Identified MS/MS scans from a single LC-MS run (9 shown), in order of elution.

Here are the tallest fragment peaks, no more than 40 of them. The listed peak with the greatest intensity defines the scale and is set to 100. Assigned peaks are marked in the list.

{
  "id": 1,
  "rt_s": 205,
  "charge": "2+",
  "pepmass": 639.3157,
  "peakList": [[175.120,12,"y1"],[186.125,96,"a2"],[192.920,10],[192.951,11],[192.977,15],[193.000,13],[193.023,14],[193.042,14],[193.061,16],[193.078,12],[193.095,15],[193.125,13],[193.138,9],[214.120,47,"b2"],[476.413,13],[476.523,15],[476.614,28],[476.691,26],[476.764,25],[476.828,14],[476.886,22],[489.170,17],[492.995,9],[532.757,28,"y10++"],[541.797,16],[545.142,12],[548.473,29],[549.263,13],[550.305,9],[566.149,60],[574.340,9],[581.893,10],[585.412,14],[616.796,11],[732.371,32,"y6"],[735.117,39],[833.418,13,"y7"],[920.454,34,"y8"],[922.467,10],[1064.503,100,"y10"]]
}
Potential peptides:
- NVGSSTGEKNER [0.90]

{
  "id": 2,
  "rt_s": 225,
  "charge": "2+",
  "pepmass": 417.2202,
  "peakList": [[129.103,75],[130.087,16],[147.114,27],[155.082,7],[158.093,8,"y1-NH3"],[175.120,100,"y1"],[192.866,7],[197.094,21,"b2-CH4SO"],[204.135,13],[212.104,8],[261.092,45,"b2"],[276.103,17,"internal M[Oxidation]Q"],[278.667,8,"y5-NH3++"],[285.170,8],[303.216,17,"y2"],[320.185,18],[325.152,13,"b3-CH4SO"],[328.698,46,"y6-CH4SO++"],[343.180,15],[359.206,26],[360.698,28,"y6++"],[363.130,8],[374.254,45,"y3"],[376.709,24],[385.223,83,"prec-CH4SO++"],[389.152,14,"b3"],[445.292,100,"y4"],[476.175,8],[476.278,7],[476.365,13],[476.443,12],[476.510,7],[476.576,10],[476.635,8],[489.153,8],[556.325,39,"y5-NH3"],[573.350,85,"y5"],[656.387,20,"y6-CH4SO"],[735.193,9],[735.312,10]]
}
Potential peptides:
- [Acetyl]-AM[Oxidation]QAAKR [0.99]

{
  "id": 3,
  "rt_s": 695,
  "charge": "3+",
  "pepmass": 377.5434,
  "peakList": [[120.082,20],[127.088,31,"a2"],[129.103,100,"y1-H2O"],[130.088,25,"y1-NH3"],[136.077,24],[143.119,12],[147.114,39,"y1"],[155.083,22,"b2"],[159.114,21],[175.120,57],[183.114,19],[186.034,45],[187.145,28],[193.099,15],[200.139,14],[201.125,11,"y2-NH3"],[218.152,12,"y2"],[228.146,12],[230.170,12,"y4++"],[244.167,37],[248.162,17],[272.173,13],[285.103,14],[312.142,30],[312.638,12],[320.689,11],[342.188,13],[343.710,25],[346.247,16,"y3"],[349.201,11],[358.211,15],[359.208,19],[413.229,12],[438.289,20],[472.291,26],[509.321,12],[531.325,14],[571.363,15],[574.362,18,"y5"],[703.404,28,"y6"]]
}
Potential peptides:
- GPSSVEDIKAK [0.99]

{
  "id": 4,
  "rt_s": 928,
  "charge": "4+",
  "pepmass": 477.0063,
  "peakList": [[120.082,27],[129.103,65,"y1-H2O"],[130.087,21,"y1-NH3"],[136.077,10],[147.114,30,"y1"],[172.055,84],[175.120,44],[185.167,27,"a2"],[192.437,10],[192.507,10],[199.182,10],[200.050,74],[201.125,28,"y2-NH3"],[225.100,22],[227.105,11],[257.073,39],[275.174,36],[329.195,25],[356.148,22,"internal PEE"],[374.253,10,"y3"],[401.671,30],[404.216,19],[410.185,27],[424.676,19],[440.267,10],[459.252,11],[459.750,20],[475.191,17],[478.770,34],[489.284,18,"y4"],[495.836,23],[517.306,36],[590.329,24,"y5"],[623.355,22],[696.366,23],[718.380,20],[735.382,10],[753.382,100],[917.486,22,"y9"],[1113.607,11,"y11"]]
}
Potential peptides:
- LVSHPEEPVAGAQTDRAK [0.90]

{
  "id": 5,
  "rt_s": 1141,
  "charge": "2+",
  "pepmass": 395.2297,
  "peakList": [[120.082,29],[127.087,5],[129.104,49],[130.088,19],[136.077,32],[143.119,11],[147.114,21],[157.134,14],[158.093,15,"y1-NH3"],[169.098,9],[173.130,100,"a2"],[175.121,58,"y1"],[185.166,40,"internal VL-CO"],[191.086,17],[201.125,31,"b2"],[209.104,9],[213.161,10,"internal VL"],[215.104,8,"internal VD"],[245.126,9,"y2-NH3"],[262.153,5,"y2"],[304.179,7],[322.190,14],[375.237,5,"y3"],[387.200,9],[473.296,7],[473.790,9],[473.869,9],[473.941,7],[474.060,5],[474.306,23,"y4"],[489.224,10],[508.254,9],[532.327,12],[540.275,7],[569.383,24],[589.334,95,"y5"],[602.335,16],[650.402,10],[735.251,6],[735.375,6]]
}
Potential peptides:
- TVDVLSR [0.99]

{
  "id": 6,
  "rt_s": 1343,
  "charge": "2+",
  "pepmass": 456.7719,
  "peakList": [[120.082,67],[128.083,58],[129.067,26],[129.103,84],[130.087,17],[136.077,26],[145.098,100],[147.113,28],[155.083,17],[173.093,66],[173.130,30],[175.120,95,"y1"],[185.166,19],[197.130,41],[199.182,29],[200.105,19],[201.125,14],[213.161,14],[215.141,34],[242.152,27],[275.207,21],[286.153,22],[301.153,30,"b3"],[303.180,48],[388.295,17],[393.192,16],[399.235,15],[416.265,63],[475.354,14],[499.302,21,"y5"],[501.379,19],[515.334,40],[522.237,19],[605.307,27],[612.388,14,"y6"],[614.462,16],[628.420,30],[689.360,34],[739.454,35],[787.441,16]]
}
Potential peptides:
- QTALLGGPR [0.90]

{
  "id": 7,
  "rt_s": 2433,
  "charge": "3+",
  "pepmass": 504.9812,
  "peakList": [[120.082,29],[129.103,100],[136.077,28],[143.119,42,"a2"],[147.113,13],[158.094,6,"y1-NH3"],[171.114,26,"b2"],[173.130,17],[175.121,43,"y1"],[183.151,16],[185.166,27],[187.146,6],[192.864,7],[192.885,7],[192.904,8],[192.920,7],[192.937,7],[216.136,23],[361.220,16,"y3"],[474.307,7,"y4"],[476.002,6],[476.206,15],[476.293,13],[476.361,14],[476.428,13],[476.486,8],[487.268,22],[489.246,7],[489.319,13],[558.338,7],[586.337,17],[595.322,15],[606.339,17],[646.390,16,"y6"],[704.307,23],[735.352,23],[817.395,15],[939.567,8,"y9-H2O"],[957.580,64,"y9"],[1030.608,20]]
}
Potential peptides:
- GLVASKPTLATLSVR [0.90]

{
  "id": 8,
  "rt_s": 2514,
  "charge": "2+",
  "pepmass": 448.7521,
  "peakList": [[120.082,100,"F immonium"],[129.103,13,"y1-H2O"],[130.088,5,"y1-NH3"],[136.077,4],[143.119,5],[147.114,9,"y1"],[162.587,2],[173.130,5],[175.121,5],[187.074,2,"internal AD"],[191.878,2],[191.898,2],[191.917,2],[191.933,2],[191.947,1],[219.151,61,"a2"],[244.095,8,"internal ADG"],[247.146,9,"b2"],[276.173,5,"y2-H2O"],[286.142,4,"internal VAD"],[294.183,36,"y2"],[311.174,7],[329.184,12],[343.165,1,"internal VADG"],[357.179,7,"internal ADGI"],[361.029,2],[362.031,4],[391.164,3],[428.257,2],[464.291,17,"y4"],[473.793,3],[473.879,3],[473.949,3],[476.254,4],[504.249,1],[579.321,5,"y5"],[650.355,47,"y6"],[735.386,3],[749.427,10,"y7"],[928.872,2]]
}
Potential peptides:
- FVADGIFK [0.99]

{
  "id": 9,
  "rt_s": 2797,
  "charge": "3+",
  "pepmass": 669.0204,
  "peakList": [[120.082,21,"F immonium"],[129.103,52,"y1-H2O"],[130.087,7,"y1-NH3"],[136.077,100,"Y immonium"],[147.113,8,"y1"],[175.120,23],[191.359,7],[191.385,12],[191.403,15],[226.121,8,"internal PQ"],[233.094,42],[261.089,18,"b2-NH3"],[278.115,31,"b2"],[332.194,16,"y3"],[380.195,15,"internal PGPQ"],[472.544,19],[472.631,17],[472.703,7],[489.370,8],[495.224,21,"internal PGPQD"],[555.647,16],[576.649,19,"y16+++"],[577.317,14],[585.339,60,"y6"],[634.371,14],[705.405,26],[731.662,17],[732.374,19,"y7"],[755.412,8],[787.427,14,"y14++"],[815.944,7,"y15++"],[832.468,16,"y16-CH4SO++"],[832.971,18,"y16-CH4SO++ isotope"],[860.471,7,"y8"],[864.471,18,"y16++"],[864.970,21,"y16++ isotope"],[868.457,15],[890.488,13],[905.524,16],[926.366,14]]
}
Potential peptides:
- YNPGPQDFLLKM[Oxidation]PGVNAK [0.90]

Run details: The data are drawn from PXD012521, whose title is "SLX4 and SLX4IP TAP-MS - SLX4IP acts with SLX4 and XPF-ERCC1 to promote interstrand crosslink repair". The biological source of the sample is Homo sapiens. Conditions of this sample: strain: HEK293T; material: cells; treatment: untreated; extract: tandem affinity purification (streptavidin and S-protein beads). Digestion enzyme: trypsin. Spectra were acquired by HCD fragmentation; the instrument was Q Exactive.